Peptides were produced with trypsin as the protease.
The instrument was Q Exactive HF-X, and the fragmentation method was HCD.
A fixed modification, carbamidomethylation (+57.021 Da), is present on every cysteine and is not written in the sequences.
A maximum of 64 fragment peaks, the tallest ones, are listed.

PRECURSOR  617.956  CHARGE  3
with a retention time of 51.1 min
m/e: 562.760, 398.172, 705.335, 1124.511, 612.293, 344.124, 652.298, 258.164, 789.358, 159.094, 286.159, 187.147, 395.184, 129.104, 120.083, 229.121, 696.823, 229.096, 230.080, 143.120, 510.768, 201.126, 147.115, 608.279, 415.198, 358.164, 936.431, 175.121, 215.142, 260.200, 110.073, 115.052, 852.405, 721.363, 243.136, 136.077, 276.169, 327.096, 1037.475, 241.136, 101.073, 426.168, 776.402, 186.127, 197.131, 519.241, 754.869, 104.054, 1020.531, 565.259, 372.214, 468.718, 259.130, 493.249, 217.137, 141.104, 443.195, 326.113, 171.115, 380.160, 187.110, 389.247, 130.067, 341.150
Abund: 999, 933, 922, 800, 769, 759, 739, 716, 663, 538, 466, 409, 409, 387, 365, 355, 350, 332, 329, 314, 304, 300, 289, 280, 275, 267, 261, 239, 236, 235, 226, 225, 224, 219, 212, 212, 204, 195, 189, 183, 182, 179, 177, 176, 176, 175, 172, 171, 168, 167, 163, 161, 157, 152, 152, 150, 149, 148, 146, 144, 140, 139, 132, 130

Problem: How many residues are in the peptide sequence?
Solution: The peptide has 16 residues.

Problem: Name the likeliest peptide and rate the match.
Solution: GGNDVWVSTFHSMCVR - almost certain

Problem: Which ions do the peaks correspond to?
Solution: M immonium = 104.054, H immonium = 110.073, b2 = 115.052, F immonium = 120.083, W immonium = 159.094, y1 = 175.121, internal VS = 187.110, b3 = 229.096, internal ND = 230.080, internal VW-28 = 258.164, internal VW = 286.159, b4-18 = 326.113, b4-17 = 327.096, b4 = 344.124, y6^2+ = 395.184, a5 = 415.198, b5-17 = 426.168, b5 = 443.195, y7^2+ = 468.718, y8^2+ = 519.241, y9^2+ = 562.760, y10^2+ = 612.293, y5 = 652.298, y11-17^2+ = 696.823, y11^2+ = 705.335, y12^2+ = 754.869, y6 = 789.358, y7 = 936.431, y8 = 1037.475, y9 = 1124.511

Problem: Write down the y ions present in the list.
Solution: y1, y5, y6, y7, y8, y9, y10, y11 and y12.

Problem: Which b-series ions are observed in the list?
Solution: b2, b3, b4 and b5.